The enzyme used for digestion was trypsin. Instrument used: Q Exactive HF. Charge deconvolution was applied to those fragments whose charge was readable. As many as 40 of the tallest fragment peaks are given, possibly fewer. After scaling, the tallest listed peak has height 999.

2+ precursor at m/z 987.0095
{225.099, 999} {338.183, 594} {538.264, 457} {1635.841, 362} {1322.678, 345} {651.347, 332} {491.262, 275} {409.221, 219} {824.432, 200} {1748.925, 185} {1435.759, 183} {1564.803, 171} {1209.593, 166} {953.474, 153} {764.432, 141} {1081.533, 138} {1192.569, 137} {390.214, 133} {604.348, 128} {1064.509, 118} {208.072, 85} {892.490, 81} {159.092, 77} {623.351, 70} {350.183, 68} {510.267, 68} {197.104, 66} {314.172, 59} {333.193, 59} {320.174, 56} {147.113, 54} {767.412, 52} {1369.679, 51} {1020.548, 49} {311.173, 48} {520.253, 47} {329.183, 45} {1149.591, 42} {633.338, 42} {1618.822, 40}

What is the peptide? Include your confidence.
- SHIAEILQQEGYITGWK (confidence 0.99)

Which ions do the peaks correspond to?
{"147.113": "y1", "159.092": "immonium W", "197.104": "a2", "225.099": "b2", "314.172": "int. IAE", "320.174": "b3-H2O", "333.193": "y2", "338.183": "b3", "390.214": "y3", "409.221": "b4", "491.262": "y4", "510.267": "a5", "520.253": "b5-H2O", "538.264": "b5", "604.348": "y5", "623.351": "a6", "633.338": "b6-H2O", "651.347": "b6", "764.432": "b7", "767.412": "y6", "824.432": "y7", "892.490": "b8", "953.474": "y8", "1020.548": "b9", "1064.509": "y9-NH3", "1081.533": "y9", "1149.591": "b10", "1192.569": "y10-NH3", "1209.593": "y10", "1322.678": "y11", "1369.679": "b12", "1435.759": "y12", "1564.803": "y13", "1618.822": "y14-NH3", "1635.841": "y14", "1748.925": "y15"}

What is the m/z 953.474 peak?
m/z 953.474: y8, the last 8 residues (EGYITGWK), charge 1+.